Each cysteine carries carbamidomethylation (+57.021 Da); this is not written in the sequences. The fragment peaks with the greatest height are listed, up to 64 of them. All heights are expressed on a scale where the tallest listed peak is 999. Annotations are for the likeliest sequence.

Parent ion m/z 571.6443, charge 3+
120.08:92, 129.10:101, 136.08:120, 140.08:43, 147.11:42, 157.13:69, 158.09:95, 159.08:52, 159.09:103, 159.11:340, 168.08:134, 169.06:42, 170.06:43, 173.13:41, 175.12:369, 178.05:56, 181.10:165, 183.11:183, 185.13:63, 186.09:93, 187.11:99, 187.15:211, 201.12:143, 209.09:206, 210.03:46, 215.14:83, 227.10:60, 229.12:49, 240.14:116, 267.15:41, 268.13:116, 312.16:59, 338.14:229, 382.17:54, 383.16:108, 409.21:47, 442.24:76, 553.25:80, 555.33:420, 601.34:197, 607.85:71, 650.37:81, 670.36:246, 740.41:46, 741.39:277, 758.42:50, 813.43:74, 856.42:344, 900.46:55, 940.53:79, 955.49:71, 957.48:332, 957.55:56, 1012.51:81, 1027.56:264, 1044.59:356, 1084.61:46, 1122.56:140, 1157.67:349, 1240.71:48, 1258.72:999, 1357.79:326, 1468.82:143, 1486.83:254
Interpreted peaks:
175.12: y1
601.34: y5
957.55: y8
1044.59: y9
1157.67: y10
1258.72: y11
1357.79: y12
1486.83: y13
227.10: b2
158.09: y1-NH3
740.41: y6-NH3
940.53: y8-NH3
1027.56: y9-NH3
1240.71: y11-H2O
1468.82: y13-H2O
209.09: b2-H2O
338.14: b3-H2O
173.13: internal VT-CO
183.11: internal VT-H2O
187.15: internal TI-CO
201.12: internal VT
215.14: internal TI
229.12: internal EV
Candidates, best first:
  EPEVTISSIRPISER: 99%
Modifications: none
Molecular formula: C73H125N21O26
Precursor mass error: +0.4 ppm
Bond coverage: 8 of 14
Protein's organism: Homo sapiens
Measured neutral mass: 1711.911 Da

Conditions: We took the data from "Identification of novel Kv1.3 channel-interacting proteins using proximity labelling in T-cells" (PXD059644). Origin (species): Homo sapiens. enzyme=trypsin. Instrument for these spectra: Q Exactive. Peaks come from MaxQuant's processed lists, in which most multiply charged fragments are given as 1+.